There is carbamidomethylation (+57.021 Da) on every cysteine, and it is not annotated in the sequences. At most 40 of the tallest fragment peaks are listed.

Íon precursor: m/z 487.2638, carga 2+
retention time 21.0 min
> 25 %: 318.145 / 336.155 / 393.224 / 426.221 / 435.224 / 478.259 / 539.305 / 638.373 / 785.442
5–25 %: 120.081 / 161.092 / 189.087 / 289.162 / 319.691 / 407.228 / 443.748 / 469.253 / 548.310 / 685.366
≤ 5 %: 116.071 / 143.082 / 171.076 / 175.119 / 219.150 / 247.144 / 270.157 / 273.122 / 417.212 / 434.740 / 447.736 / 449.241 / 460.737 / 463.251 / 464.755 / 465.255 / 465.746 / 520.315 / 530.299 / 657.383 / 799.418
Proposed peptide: STFVLHNR - confident, 99%
Chemical formula: C43H68N14O12; Calculated mass: 972.5141 Da; Mass error: -1.1 ppm; Share of listed intensity explained: 95%; Bonds covered: 7 of 7; Observed mass: 972.513 Da
Peaks accounted for: y1 +R 175.119, y2 +N 289.162, y3 +H 426.221, y4 +L 539.305, y4^2 270.157, y5 +V 638.373, y5^2 319.691, y6 +F 785.442, y6^2 393.224, y7^2 +T 443.748, b2 +ST 189.087, b3 +F 336.155, b4 +V 435.224, b5 +L 548.310, b6 +H 685.366, b7 +N 799.418, y7-H2O^2 434.740, b2-H2O 171.076, b3-H2O 318.145, b4-H2O 417.212, b5-H2O 530.299, a2 161.092, a4 407.228, a5 520.315, precursor-H2O^2 478.259, int. FV-CO 219.150, int. FV 247.144, Imm-F 120.081

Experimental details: Tandem mass spectra were obtained by HCD. Origin: chemical peptide synthesis.